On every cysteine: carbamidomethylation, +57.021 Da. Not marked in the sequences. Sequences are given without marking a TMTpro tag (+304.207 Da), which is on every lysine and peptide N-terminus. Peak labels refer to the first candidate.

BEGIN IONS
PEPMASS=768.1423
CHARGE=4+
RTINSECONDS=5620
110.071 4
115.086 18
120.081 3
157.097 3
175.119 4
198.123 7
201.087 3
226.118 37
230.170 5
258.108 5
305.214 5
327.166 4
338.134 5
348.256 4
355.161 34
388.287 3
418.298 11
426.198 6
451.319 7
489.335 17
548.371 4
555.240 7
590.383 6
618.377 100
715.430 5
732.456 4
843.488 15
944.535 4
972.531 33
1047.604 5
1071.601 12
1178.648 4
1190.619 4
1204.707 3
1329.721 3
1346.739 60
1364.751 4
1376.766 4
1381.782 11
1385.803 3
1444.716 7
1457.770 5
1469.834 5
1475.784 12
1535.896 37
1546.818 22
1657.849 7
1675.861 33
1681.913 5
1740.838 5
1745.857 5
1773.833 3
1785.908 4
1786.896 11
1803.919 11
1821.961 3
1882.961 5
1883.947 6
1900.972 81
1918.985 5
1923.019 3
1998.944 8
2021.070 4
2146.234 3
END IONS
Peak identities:
ion	m/z
y1	175.119
int. PQ-CO	198.123
int. AE	201.087
int. PQ	226.118
int. QE	258.108
cleaved tag	305.214
int. EPQ	355.161
b1	418.298
int. AEPQ	426.198
b2	489.335
int. PQEAE	555.240
a3	590.383
b3	618.377
b4	715.430
b5	843.488
a6	944.535
b6	972.531
b7	1071.601
y7-H3PO4	1178.648
y9-H3PO4	1346.739
y9	1444.716
y10-H3PO4	1475.784
y11-H3PO4	1546.818
y12-H3PO4	1675.861
y12	1773.833
y13-H3PO4	1803.919
y14-H3PO4	1900.972
y14	1998.944
Peptide: LAEPQEVPQEAEPAEELMKS(ph)R
P(correct): 99%
Modified residues: phosphorylation on S20
Elemental formula: C117[13C]14H216N29[15N]4O46PS
Calculated monoisotopic mass: 3068.5387 Da
Precursor mass error: +0.5 ppm
Backbone bonds with an ion: 10 of 20
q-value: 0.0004
Protein: A-kinase anchor protein 12 (Akap12, Q5QD51)
Position in protein: 433-453
Organism: Rattus norvegicus
Neutral mass: 3068.540 Da

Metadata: Sample organism: Rattus norvegicus. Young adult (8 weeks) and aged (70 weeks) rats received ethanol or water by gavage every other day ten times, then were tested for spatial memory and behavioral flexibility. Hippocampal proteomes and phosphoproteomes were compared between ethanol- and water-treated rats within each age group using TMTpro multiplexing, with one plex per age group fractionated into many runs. Recorded for this sample: material: hippocampus; time: aged (70 weeks old at start); extract: phosphopeptide enrichment; tmt mix: ethanol gavage and water gavage rats; fraction: 4. Proteolysis: trypsin. Instrument: Q Exactive HF.